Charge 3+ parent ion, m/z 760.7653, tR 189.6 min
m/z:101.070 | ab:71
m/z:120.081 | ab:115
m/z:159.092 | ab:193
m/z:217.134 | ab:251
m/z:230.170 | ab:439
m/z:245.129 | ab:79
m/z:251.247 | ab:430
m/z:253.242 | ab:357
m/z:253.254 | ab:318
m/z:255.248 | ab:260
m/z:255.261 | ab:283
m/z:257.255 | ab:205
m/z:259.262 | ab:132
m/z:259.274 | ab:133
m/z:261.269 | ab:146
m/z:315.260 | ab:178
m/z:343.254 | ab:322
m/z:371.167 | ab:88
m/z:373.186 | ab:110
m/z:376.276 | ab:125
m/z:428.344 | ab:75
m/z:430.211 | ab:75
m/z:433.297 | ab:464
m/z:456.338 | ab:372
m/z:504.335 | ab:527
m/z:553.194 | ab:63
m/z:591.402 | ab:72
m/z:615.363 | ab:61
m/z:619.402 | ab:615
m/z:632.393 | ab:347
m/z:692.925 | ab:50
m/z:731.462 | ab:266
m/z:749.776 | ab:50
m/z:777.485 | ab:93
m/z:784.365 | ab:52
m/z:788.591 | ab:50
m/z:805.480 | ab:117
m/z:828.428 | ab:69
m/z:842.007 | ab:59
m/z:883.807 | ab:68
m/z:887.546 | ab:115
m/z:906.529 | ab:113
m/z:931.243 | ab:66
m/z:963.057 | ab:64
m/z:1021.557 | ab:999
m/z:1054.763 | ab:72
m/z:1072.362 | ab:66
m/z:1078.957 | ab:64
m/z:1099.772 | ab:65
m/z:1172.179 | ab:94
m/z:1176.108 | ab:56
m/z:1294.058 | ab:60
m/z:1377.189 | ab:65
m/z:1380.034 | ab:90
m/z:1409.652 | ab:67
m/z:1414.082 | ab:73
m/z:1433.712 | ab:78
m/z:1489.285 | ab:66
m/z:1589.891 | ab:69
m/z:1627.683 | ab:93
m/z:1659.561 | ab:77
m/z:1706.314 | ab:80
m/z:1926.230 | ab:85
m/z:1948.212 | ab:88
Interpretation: [+229.1629]-ILYWTDPFQGVVQAGK[+229.1629]
Match confidence: 99%
Mods: a TMT 6/10/11-plex tag on the N-terminus and a TMT 6/10/11-plex tag on K16 | Chemical formula: C103[13C]8H168N22[15N]2O27 | Precursor error: +0.9 ppm | Intensity explained: 59% | Bond coverage: 12 of 15 | Protein's organism: Mytilus galloprovincialis | Observed mass: 2279.274 Da | Residues whose order the peaks leave open: P7-Q9, G10-V11
Interpreted peaks: imm(Q) = 101.07 | imm(F) = 120.08 | imm(W) = 159.09 | int(PF-28) = 217.13 | cleaved tag = 230.17 | int(PF) = 245.13 | a1 = 315.26 | b1 = 343.25 | int(PFQ) = 373.19 | y1 = 376.28 | a2 = 428.34 | int(PFQG) = 430.21 | y2 = 433.30 | b2 = 456.34 | y3 = 504.34 | a3 = 591.40 | y4-17 = 615.36 | b3 = 619.40 | y4 = 632.39 | y5 = 731.46 | a4 = 777.49 | b4 = 805.48 | y7 = 887.55 | b5 = 906.53 | b6 = 1021.56

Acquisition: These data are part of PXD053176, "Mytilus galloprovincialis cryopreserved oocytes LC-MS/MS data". The origin of the sample is Mytilus galloprovincialis. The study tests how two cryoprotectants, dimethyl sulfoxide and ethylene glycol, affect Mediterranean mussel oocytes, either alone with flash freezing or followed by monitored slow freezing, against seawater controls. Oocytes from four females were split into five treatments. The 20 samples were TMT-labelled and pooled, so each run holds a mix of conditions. Recorded for this sample: material: oocytes; multiplexed conditions: seawater control, DMSO 1.5 M, ethylene glycol 1.5 M, each cryoprotectant with flash freezing or monitored slow freezing; fraction: 8. The proteins underwent trypsin digestion. Data were collected on LTQ Orbitrap Elite.